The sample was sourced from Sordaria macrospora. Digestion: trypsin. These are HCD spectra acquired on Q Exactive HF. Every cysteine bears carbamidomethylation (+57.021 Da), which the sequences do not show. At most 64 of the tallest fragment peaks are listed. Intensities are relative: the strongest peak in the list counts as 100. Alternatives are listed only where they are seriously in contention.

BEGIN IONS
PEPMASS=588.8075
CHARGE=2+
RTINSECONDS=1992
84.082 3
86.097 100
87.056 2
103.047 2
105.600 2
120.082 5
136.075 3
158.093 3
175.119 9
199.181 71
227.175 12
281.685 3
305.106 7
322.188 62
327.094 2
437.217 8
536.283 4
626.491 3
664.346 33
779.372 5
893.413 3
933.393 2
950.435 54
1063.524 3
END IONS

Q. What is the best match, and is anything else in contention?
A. LIGNDGAVDFR
Confidence: 99%

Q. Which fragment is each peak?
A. 175.119 -> y1 | 322.188 -> y2 | 437.217 -> y3 | 536.283 -> y4 | 664.346 -> y6 | 779.372 -> y7 | 893.413 -> y8 | 950.435 -> y9 | 1063.524 -> y10 | 227.175 -> b2 | 158.093 -> y1-17 | 199.181 -> a2 | 86.097 -> Imm-L/I | 87.056 -> Imm-N | 120.082 -> Imm-F

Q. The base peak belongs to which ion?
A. That peak, m/z 86.097, is Imm-L/I: the immonium ion of leucine or isoleucine.

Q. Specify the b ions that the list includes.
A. b2.

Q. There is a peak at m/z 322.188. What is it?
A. mz=322.188; ion=y2; description=the last 2 residues (FR), charge 1+